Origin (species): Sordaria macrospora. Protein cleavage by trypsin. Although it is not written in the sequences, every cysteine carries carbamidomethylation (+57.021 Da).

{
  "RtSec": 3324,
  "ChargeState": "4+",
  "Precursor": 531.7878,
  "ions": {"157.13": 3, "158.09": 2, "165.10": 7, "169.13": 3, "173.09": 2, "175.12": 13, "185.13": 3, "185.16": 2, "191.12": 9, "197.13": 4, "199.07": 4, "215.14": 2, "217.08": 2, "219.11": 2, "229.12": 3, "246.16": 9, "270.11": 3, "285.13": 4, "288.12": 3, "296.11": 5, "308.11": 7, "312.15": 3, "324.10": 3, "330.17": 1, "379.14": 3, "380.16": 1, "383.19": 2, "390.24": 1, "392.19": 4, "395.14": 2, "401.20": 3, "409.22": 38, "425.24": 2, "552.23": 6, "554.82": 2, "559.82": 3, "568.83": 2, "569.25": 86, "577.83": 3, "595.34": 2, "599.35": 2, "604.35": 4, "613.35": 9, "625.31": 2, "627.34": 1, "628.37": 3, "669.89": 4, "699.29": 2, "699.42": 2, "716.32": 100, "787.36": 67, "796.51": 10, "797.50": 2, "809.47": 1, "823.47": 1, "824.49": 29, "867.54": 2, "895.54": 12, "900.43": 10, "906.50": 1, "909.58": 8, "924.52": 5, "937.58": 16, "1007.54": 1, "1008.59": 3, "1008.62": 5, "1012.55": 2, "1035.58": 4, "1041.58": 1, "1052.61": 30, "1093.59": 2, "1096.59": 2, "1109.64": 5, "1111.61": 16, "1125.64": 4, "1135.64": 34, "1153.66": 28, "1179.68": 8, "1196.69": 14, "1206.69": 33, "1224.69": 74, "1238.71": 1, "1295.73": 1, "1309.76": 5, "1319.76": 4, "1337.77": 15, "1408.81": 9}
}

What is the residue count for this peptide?
Residue count: 18.

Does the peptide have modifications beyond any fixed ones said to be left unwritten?
No, nothing to report.

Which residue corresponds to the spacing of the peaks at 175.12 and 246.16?
Spacing 71.04 -> alanine (A), residue mass 71.04.

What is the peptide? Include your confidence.
KTLREPVIDTALAFCYAR, probability 99%

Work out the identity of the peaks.
175.12 (y1); 246.16 (y2); 409.22 (y3); 569.25 (y4); 285.13 (y4 2+); 716.32 (y5); 787.36 (y6); 900.43 (y7); 628.37 (b5); 824.49 (b7); 937.58 (b8); 1052.61 (b9); 1153.66 (b10); 1224.69 (b11); 1337.77 (b12); 1408.81 (b13); 158.09 (y1-NH3); 392.19 (y3-NH3); 552.23 (y4-NH3); 699.29 (y5-NH3); 1035.58 (b9-NH3); 1135.64 (b10-H2O); 1206.69 (b11-H2O); 1319.76 (b12-H2O); 796.51 (a7); 157.13 (int AL-CO); 169.13 (int PV-CO); 173.09 (int TA); 185.13 (int AL); 191.12 (int AF-CO); 197.13 (int PV); 199.07 (int DT-H2O); 215.14 (int TL); 217.08 (int DT); 219.11 (int AF); 270.11 (int DTA-H2O); 288.12 (int DTA); 296.11 (int CY-CO); 308.11 (int FC); 312.15 (int IDT-H2O); 324.10 (int CY); 330.17 (int IDT); 379.14 (int AFC); 395.14 (int CYA); 401.20 (int IDTA); 425.24 (int PVID)

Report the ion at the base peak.
The peak at m/z 716.32 comes from y5, that is, the last 5 residues (FCYAR), charge 1+.